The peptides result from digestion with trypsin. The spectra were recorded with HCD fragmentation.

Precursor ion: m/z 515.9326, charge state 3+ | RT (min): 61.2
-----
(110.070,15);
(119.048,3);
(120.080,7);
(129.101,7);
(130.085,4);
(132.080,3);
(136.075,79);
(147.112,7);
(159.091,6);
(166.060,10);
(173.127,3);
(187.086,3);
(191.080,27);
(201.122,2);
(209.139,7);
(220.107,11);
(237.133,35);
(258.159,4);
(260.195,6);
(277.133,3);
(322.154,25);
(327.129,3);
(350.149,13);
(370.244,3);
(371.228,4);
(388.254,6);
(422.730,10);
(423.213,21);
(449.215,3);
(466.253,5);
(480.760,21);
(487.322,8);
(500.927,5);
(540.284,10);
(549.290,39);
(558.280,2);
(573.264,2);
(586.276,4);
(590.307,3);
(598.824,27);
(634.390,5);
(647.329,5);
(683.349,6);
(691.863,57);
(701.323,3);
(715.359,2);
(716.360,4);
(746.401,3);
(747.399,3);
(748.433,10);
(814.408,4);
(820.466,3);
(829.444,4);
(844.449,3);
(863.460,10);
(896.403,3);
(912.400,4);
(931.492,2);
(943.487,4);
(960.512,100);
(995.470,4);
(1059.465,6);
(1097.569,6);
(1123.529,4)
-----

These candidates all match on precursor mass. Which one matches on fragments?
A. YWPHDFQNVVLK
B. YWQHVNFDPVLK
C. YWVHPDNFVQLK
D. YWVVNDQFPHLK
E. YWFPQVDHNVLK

It is C, YWVHPDNFVQLK. Matched b and y ion counts: 5 for A, 5 for B, 18 for C, 8 for D and 5 for E.

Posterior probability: 0.99
What each peak is:
m/z 110.070: Imm-H
m/z 120.080: Imm-F
m/z 129.101: y1-H2O+
m/z 130.085: y1-NH3+
m/z 136.075: Imm-Y
m/z 147.112: y1+
m/z 159.091: Imm-W
m/z 209.139: int. VH-CO
m/z 237.133: int. VH
m/z 260.195: y2+
m/z 322.154: a2+
m/z 327.129: int. PDN
m/z 350.149: b2+
m/z 370.244: y3-H2O+
m/z 371.228: y3-NH3+
m/z 388.254: y3+
m/z 423.213: int. WVH
m/z 449.215: b3+
m/z 480.760: y8++
m/z 487.322: y4+
m/z 540.284: y9-H2O++
m/z 549.290: y9++
m/z 558.280: a4+
m/z 573.264: int. PDNFV
m/z 586.276: b4+
m/z 590.307: y10-NH3++
m/z 598.824: y10++
m/z 634.390: y5+
m/z 683.349: y11-NH3++
m/z 691.863: y11++
m/z 701.323: int. PDNFVQ
m/z 748.433: y6+
m/z 863.460: y7+
m/z 912.400: b7+
m/z 943.487: y8-NH3+
m/z 960.512: y8+
m/z 1059.465: b8+
m/z 1097.569: y9+